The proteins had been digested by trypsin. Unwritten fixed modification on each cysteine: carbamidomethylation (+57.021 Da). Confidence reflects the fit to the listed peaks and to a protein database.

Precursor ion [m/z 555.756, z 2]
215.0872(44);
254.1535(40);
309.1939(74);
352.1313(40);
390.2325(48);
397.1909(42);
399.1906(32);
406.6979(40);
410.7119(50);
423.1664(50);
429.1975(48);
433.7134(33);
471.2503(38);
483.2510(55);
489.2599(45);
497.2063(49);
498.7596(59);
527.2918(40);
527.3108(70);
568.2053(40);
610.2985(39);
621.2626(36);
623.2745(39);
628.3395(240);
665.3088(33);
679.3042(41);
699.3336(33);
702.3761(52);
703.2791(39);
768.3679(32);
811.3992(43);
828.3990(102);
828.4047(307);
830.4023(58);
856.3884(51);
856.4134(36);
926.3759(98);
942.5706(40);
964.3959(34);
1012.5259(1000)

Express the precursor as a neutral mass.
That works out to 1109.497 Da: (m/z − 1.00728) × 2.

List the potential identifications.
* ALS[+79.9663]MTHGSVK, probability 0.99

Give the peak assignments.
254.1535 [b3-H3PO4]; 352.1313 [b3]; 390.2325 [y4]; 433.7134 [b9-H3PO4^2+]; 471.2503 [y9-H3PO4^2+]; 527.2918 [y5]; 628.3395 [y6]; 828.4047 [y8-H3PO4]; 926.3759 [y8]; 964.3959 [b9]

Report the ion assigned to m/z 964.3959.
You are looking at b9 at m/z 964.3959, which corresponds to the first 9 residues (ALSMTHGSV), charge 1+.